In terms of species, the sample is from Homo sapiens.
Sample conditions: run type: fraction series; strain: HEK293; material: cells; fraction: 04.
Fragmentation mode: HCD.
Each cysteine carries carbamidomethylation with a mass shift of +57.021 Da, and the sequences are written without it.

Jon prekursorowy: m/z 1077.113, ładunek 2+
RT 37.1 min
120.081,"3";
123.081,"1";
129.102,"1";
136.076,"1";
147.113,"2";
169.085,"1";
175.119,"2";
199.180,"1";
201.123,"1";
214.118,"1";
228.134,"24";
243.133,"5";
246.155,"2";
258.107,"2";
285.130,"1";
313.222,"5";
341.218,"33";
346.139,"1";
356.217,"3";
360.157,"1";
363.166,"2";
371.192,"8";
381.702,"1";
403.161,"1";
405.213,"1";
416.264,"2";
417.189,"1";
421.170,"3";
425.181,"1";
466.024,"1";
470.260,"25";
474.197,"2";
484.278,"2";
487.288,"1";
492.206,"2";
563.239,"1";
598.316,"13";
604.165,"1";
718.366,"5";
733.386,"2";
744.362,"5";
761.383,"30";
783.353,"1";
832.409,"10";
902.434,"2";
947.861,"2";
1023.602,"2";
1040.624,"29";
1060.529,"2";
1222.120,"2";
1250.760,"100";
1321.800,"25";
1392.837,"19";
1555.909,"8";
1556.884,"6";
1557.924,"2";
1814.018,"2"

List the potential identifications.
[+43.0058]-ALIEQYAAPLPPAVFLGLAR
Est. probability: 0.99
Other possibilities: nothing close

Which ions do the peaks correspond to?
120.081 → imm(F)
136.076 → imm(Y)
175.119 → y1
228.134 → b2
243.133 → int IE
246.155 → y2
258.107 → int EQ
313.222 → a3
341.218 → b3
356.217 → int LIE
363.166 → int QYA
371.192 → int IEQ
403.161 → int EQY-18
416.264 → y4
421.170 → int EQY
470.260 → b4
484.278 → int LIEQ
492.206 → int EQYA
598.316 → b5
733.386 → a6
744.362 → b6-17
761.383 → b6
1023.602 → y10-17
1040.624 → y10
1250.760 → y12
1321.800 → y13
1392.837 → y14
1555.909 → y15

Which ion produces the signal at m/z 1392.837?
Ion: y14. m/z: 1392.837. Corresponds to the last 14 residues (AAPLPPAVFLGLAR), charge 1+.

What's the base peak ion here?
The signal at m/z 1250.760 corresponds to y12, namely the last 12 residues (PLPPAVFLGLAR), charge 1+.

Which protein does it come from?
Farnesyl pyrophosphate synthase (FDPS, P14324), residues 393 to 412.

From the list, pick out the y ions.
y1, y2, y4, y10, y12, y13, y14 and y15.